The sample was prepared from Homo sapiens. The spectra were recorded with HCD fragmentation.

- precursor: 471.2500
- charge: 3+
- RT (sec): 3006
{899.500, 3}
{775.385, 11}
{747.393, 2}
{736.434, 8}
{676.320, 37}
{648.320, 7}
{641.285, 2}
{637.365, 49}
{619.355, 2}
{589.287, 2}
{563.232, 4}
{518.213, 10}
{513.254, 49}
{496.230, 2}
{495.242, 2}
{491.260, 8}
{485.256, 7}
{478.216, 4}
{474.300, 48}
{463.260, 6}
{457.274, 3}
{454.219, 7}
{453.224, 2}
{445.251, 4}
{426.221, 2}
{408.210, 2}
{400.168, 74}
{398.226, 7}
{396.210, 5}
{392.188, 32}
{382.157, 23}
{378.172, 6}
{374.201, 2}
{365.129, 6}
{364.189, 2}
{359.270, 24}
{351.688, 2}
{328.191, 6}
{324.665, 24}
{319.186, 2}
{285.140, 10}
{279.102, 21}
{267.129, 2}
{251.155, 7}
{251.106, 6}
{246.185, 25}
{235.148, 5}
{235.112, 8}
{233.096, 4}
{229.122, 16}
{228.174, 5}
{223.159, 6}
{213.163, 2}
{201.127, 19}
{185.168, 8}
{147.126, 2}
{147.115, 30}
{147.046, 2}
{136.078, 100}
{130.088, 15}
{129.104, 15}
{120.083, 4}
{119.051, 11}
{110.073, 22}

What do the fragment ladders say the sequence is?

Converting the precursor at m/z 471.2500 (3+) to neutral mass gives 1410.728 Da.

The y series goes from the C-terminus, and its starting value is water plus a proton (19.018):
y1 147.115: +128.097 = K
y2 246.185: +99.070 = V
y3 359.270: +113.085 = L/I
y4 474.300: +115.030 = D
y5 637.365: +163.065 = Y
y6 736.434: +99.069 = V
y7 899.500: +163.066 = Y
MH+ exceeds the last y ion by 512.24, corresponding to a gap that this step does not resolve

b fragments, read from the N-terminus, starting with one proton (1.007):
b ion 400.168: +399.161 = a gap that this step does not resolve
b ion 513.254: +113.086 = L/I
b ion 676.320: +163.066 = Y
b ion 775.385: +99.065 = V

These singly charged ions give only part of the sequence: [399.161]LYVYDLVK. L stands for leucine or isoleucine, which have the same mass.

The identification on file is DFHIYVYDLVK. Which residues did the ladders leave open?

DFH weighs 399.154, for the gap of 399.161.
Peptide mass: 1410.718 Da (calculated).

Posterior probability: 0.99
Matched peaks: 110.073 H immonium; 120.083 F immonium; 129.104 y1-H2O; 130.088 y1-NH3; 136.078 Y immonium; 147.115 y1; 185.168 int. LV-CO; 201.127 int. DL-CO; 213.163 int. LV; 223.159 int. HI-CO; 228.174 y2-H2O; 229.122 int. DL; 235.112 a2; 246.185 y2; 251.106 int. YD-CO; 251.155 int. HI; 279.102 int. YD; 285.140 int. FH; 319.186 y5++; 328.191 int. DLV; 359.270 y3; 378.172 int. VYD; 382.157 b3-H2O; 392.188 int. YDL; 398.226 int. FHI; 400.168 b3; 457.274 y4-NH3; 474.300 y4; 485.256 a4; 491.260 int. VYDL; 495.242 b4-H2O; 513.254 b4; 619.355 y5-H2O; 637.365 y5; 648.320 a5; 676.320 b5; 736.434 y6; 747.393 a6; 775.385 b6; 899.500 y7